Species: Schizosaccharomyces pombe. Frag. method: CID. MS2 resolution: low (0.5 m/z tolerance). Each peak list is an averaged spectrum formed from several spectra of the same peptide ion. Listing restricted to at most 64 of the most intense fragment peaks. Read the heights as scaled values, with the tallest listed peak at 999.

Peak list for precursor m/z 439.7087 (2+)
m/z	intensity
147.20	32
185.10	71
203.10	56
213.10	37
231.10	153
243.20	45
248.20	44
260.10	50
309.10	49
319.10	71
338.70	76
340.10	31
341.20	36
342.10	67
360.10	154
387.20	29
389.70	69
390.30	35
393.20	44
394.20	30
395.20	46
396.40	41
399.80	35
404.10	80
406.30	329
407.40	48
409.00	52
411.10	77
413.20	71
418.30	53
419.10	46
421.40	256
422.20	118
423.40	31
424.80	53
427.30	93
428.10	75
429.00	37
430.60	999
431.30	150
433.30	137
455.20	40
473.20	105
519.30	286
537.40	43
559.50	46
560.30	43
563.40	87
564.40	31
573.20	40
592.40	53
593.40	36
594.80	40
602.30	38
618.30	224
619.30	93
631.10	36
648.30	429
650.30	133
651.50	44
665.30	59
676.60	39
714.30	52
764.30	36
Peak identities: 147.20 y1 +K | 248.20 y2 +T | 319.10 y3 +A | 406.30 y4 +S | 519.30 y5 +L | 648.30 y6 +E | 231.10 b2 +DD | 360.10 b3 +E | 473.20 b4 +L | 213.10 b2-H2O | 342.10 b3-H2O | 455.20 b4-H2O | 714.30 b7-H2O | 203.10 a2 | 430.60 parent-H2O(2+) | 407.40 y4 isotope
Rank 1: DDELSATK 99%
Molecular formula: C35H59N9O17
Monoisotopic mass: 877.4029 Da
Protein: Protein transport protein sec31 (sec31, O13637)
Protein positions: 734-741
Protein's organism: Schizosaccharomyces pombe
Residues whose order the peaks leave open: none